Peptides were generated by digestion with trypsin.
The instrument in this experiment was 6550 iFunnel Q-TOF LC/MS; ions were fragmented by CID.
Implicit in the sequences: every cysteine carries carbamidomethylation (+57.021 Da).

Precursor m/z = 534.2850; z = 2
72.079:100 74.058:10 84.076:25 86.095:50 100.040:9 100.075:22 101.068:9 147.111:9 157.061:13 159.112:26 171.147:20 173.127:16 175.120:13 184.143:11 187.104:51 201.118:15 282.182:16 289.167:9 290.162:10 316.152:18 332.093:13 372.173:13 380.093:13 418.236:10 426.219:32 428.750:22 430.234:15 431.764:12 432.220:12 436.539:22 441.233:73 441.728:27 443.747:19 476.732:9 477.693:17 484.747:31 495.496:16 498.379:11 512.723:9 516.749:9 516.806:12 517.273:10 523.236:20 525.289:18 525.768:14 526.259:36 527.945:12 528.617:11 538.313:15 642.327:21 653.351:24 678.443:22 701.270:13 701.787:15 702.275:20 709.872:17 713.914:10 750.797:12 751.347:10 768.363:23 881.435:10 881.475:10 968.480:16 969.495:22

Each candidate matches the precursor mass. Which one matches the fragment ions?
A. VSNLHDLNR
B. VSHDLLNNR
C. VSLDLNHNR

Answer: C, VSLDLNHNR. Matched b and y ions: 7 for A, 6 for B and 9 for C.

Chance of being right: 0.99
Annotation: 72.079 (immonium V); 86.095 (immonium L/I); 159.112 (a2); 175.120 (y1); 282.182 (b3-H2O); 289.167 (y2); 316.152 (int SLD); 426.219 (y3); 432.220 (y7-H2O^2); 441.233 (y7^2); 484.747 (y8^2); 523.236 (y4-NH3); 525.768 (precursor-NH3^2); 653.351 (y5); 751.347 (y6-NH3); 768.363 (y6); 881.475 (y7); 968.480 (y8)